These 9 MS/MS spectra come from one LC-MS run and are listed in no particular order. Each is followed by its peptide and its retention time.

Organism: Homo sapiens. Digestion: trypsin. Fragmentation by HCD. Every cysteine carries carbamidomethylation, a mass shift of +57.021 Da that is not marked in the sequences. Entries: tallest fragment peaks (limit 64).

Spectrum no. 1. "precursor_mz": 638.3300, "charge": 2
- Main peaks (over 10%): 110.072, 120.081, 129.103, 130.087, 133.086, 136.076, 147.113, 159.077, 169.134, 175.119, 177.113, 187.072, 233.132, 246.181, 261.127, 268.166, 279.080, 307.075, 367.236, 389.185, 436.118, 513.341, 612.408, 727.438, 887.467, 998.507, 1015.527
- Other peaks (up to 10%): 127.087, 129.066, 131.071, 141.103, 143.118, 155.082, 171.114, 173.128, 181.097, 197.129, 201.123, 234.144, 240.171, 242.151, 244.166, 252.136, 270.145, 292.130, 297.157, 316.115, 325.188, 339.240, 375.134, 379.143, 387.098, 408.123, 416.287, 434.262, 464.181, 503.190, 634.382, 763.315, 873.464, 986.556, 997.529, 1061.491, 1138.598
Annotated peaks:
| m/z | ion |
|---|---|
| 147.11 | y(1) +K |
| 246.18 | y(2) +V |
| 416.29 | y(4) +GI |
| 513.34 | y(5) +P |
| 612.41 | y(6) +V |
| 727.44 | y(7) +D |
| 887.47 | y(8) +C |
| 1015.53 | y(9) +Q |
| 261.13 | b(2) +M[Oxidation]L |
| 389.19 | b(3) +Q |
| 763.32 | b(6) +CDV |
| 129.10 | y(1)-18 |
| 130.09 | y(1)-17 |
| 998.51 | y(9)-17 |
| 197.13 | b(2)-64 |
| 325.19 | b(3)-64 |
| 233.13 | a(2) |
| 268.17 | PGI internal |
| 367.24 | VPGI internal |
| 375.13 | CDV internal |
| 503.19 | QCDV internal |
Plausible peptides:
* M[Oxidation]LQCDVPGIVK, probable
Retention time: 107.4 min

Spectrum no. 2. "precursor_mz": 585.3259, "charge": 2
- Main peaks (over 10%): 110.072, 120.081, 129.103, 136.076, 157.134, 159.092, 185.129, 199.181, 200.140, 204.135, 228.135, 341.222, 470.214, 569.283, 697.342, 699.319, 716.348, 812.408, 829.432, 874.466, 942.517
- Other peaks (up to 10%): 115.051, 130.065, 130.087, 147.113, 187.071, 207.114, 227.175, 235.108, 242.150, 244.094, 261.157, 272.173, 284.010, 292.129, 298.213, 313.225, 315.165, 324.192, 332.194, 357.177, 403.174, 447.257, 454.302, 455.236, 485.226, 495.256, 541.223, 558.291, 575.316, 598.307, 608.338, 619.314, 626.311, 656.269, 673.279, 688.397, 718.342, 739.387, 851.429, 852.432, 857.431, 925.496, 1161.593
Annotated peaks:
| m/z | ion |
|---|---|
| 147.11 | y(1) +K |
| 204.14 | y(2) +G |
| 455.24 | y(4) +NH |
| 569.28 | y(5) +N |
| 716.35 | y(6) +F |
| 829.43 | y(7) +I |
| 942.52 | y(8) +L |
| 115.05 | b(1) +[Carbamyl]-A |
| 228.14 | b(2) +I |
| 341.22 | b(3) +L |
| 454.30 | b(4) +I |
| 129.10 | y(1)-18 |
| 130.09 | y(1)-17 |
| 699.32 | y(6)-17 |
| 812.41 | y(7)-17 |
| 925.50 | y(8)-17 |
| 200.14 | a(2) |
| 313.23 | a(3) |
| 199.18 | IL-28 internal |
| 227.18 | IL internal |
| 110.07 | imm H |
| 120.08 | imm F |
Plausible peptides:
* [Carbamyl]-AILIFNNHGK, confident
Another precursor seems to contribute: QTEQADLINELYQGK [z=3] - y(3) 332.19, y(4) 495.26, y(5) 608.34, b(6) 673.28, y(7) 851.43
Retention time: 178.3 min

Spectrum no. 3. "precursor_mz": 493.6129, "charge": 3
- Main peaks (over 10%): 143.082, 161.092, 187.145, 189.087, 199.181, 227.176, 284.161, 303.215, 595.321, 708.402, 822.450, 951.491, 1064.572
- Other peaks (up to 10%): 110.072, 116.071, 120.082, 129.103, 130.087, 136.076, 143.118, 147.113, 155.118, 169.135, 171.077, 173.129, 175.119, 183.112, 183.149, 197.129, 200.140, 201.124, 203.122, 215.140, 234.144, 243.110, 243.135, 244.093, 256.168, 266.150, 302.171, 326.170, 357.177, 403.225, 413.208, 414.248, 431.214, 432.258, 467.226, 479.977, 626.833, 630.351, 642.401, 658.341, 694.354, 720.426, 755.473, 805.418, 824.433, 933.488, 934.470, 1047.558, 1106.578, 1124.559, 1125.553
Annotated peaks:
| m/z | ion |
|---|---|
| 147.11 | y(1) +K |
| 303.22 | y(2) +R |
| 432.26 | y(3) +E |
| 595.32 | y(4) +Y |
| 708.40 | y(5) +L |
| 822.45 | y(6) +N |
| 951.49 | y(7) +E |
| 1064.57 | y(8) +L |
| 626.83 | y(10)(2+) +ST |
| 227.18 | b(2) +LI |
| 129.10 | y(1)-18 |
| 130.09 | y(1)-17 |
| 414.25 | y(3)-18 |
| 805.42 | y(6)-17 |
| 933.49 | y(7)-18 |
| 934.47 | y(7)-17 |
| 658.34 | b(11)-17(2+) |
| 199.18 | a(2) |
| 161.09 | ST-28 internal |
| 171.08 | ST-18 internal |
| 173.13 | IS-28 internal |
| 183.11 | IS-18 internal |
| 187.15 | TL-28 internal |
| 189.09 | ST internal |
| 197.13 | TL-18 internal |
| 201.12 | IS internal |
| 215.14 | TL internal |
| 243.14 | LE internal |
| 244.09 | EN internal |
| 284.16 | IST-18 internal |
| 302.17 | IST internal |
| 357.18 | LEN internal |
| 431.21 | STLE internal |
| 136.08 | imm Y |
Plausible peptides:
* LISTLENLYERK, confident
Retention time: 152.6 min

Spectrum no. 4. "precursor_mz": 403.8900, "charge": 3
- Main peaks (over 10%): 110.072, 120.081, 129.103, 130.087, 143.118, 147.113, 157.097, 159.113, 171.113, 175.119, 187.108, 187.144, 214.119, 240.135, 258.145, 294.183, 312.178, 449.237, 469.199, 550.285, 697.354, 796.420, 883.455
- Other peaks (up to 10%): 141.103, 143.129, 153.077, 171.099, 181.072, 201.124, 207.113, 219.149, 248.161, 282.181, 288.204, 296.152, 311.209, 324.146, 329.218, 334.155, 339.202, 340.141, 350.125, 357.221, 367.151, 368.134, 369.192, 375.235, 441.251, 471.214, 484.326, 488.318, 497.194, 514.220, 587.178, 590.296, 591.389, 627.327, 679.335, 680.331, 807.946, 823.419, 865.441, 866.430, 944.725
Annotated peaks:
| m/z | ion |
|---|---|
| 175.12 | y(1) +R |
| 312.18 | y(2) +H |
| 449.24 | y(3) +H |
| 550.29 | y(4) +T |
| 697.35 | y(5) +F |
| 796.42 | y(6) +V |
| 883.46 | y(7) +S |
| 157.10 | b(1) +[Carbamyl]-L |
| 214.12 | b(2) +G |
| 680.33 | y(5)-17 |
| 865.44 | y(7)-18 |
| 866.43 | y(7)-17 |
| 129.10 | a(1) |
| 143.12 | GL-28 internal |
| 159.11 | SV-28 internal |
| 171.11 | GL internal |
| 187.11 | SV internal |
| 201.12 | LS internal |
| 240.14 | GLS-18 internal |
| 258.15 | GLS internal |
| 110.07 | imm H |
| 120.08 | imm F |
Plausible peptides:
* [Carbamyl]-LGLSVFTHHR, confident
Retention time: 168.2 min

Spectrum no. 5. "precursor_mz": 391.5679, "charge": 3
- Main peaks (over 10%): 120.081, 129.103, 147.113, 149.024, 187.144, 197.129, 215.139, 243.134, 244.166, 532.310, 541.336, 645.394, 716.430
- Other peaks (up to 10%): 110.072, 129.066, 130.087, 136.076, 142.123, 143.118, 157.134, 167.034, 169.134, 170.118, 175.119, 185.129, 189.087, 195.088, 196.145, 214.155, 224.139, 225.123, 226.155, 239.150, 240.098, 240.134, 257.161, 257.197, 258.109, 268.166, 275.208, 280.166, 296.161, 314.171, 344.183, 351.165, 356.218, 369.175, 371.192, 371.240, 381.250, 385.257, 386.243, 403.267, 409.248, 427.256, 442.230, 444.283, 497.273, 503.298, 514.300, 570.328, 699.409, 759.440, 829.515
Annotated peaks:
| m/z | ion |
|---|---|
| 147.11 | y(1) +K |
| 275.21 | y(2) +K |
| 403.27 | y(3) +Q |
| 532.31 | y(4) +E |
| 645.39 | y(5) +L |
| 716.43 | y(6) +A |
| 829.52 | y(7) +I |
| 215.14 | b(2) +TL |
| 344.18 | b(3) +E |
| 129.10 | y(1)-18 |
| 130.09 | y(1)-17 |
| 257.20 | y(2)-18 |
| 385.26 | y(3)-18 |
| 386.24 | y(3)-17 |
| 514.30 | y(4)-18 |
| 699.41 | y(6)-17 |
| 197.13 | b(2)-18 |
| 187.14 | a(2) |
| 157.13 | IA-28 internal |
| 185.13 | IA internal |
| 225.12 | LE-18 internal |
| 240.10 | EQ-18 internal |
| 243.13 | LE internal |
| 257.16 | QK internal |
| 258.11 | EQ internal |
| 296.16 | EIA-18 internal |
| 314.17 | EIA internal |
| 356.22 | LEI internal |
| 371.19 | LEQ internal |
| 427.26 | LEIA internal |
| 442.23 | ALEQ internal |
Plausible peptides:
* TLEIALEQKK, confident
Retention time: 88.4 min

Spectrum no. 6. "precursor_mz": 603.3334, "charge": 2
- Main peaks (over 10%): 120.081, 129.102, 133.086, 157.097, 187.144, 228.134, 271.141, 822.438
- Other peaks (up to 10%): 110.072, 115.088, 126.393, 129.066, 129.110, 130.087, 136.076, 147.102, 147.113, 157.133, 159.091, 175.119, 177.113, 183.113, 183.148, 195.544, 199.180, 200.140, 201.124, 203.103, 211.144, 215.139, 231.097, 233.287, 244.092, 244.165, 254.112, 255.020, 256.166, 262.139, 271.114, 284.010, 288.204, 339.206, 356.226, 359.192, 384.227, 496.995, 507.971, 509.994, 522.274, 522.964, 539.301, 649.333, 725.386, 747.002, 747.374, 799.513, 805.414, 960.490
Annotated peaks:
| m/z | ion |
|---|---|
| 175.12 | y(1) +R |
| 288.20 | y(2) +I |
| 539.30 | y(4) +NH |
| 725.39 | y(5) +W |
| 822.44 | y(6) +P |
| 157.10 | b(1) +[Carbamyl]-L |
| 271.14 | b(2) +N |
| 384.23 | b(3) +I |
| 805.41 | y(6)-17 |
| 254.11 | b(2)-17 |
| 129.10 | a(1) |
| 183.15 | IP-28 internal |
| 200.14 | NI-28 internal |
| 211.14 | IP internal |
| 228.13 | NI internal |
| 110.07 | imm H |
| 159.09 | imm W |
Plausible peptides:
* [Carbamyl]-LNIPWNHIR, confident
Retention time: 190.9 min

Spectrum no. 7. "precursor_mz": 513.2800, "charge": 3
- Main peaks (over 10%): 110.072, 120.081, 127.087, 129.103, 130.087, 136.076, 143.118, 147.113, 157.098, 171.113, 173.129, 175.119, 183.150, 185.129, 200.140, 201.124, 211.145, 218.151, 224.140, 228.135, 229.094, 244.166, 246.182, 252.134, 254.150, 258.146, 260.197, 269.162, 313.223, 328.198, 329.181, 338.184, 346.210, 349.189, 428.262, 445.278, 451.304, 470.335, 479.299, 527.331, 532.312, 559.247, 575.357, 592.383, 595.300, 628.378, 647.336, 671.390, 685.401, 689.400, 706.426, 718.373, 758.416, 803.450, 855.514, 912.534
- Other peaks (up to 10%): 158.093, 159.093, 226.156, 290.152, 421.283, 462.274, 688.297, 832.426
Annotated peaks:
| m/z | ion |
|---|---|
| 147.11 | y(1) +K |
| 218.15 | y(2) +A |
| 346.21 | y(3) +Q |
| 445.28 | y(4) +V |
| 532.31 | y(5) +S |
| 647.34 | y(6) +D |
| 718.37 | y(7) +A |
| 832.43 | y(8) +N |
| 269.16 | b(2) +[Carbamyl]-KP |
| 479.30 | b(4) +PL |
| 592.38 | b(5) +L |
| 706.43 | b(6) +N |
| 129.10 | y(1)-18 |
| 130.09 | y(1)-17 |
| 200.14 | y(2)-18 |
| 201.12 | y(2)-17 |
| 328.20 | y(3)-18 |
| 329.18 | y(3)-17 |
| 258.15 | y(5)-17(2+) |
| 252.13 | b(2)-17 |
| 349.19 | b(3)-17 |
| 462.27 | b(4)-17 |
| 575.36 | b(5)-17 |
| 689.40 | b(6)-17 |
| 803.45 | b(7)-17 |
| 451.30 | a(4) |
| 421.28 | PPLL internal |
Plausible peptides:
* [Carbamyl]-KPPLLNNADSVQAK, probable
Retention time: 95.2 min

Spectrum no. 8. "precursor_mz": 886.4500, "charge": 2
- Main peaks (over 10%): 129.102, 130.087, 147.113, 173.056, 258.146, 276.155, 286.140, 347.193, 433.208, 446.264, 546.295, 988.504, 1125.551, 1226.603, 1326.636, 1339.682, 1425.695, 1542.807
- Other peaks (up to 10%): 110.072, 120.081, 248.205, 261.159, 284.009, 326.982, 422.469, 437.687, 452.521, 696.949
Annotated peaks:
| m/z | ion |
|---|---|
| 147.11 | y(1) +K |
| 276.16 | y(2) +E |
| 347.19 | y(3) +A |
| 446.26 | y(4) +V |
| 988.50 | y(9) |
| 1125.55 | y(10) +H |
| 1226.60 | y(11) +T |
| 1339.68 | y(12) +L |
| 173.06 | b(1) +[Carbamyl]-E |
| 286.14 | b(2) +L |
| 433.21 | b(3) +F |
| 546.30 | b(4) +L |
| 1326.64 | b(11) |
| 1425.70 | b(12) +V |
| 129.10 | y(1)-18 |
| 130.09 | y(1)-17 |
| 258.15 | a(2) |
| 261.16 | LF internal |
| 110.07 | imm H |
| 120.08 | imm F |
Plausible peptides:
* [Carbamyl]-ELFLTHGNLEEVAEK, confident
Retention time: 194.6 min

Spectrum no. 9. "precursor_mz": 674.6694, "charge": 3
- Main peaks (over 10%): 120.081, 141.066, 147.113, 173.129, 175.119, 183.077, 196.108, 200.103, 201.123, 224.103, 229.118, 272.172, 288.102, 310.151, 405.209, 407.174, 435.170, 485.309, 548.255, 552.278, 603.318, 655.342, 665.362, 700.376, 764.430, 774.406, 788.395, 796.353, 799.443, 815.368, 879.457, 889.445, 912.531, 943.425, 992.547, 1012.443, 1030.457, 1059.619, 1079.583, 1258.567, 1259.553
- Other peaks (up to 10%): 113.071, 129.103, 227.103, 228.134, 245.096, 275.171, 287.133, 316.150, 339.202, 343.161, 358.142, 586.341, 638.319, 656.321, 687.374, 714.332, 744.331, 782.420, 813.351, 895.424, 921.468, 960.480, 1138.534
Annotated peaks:
| m/z | ion |
|---|---|
| 175.12 | y(1) +R |
| 405.21 | y(3) +TE |
| 552.28 | y(4) +F |
| 665.36 | y(5) +I |
| 764.43 | y(6) +V |
| 879.46 | y(7) +D |
| 992.55 | y(8) +L |
| 1079.58 | y(9) +S |
| 200.10 | b(2) +AQ |
| 815.37 | b(7) |
| 943.43 | b(8) +Q |
| 1030.46 | b(9) +S |
| 1258.57 | b(11) +LD |
| 287.13 | y(2)-17 |
| 183.08 | b(2)-17 |
| 1012.44 | b(9)-18 |
| 316.15 | SLD internal |
| 120.08 | imm F |
Plausible peptides:
* AQNDRETQSLDVIFTER, confident
Another precursor seems to contribute: TAHLDEEVNKGDILVVATGQPEMVK [z=4] - y(1) 147.11, b(3) 310.15, y(5) 603.32, y(7) 788.40, b(7) 796.35, y(8) 889.45, y(9) 960.48
Retention time: 162.9 min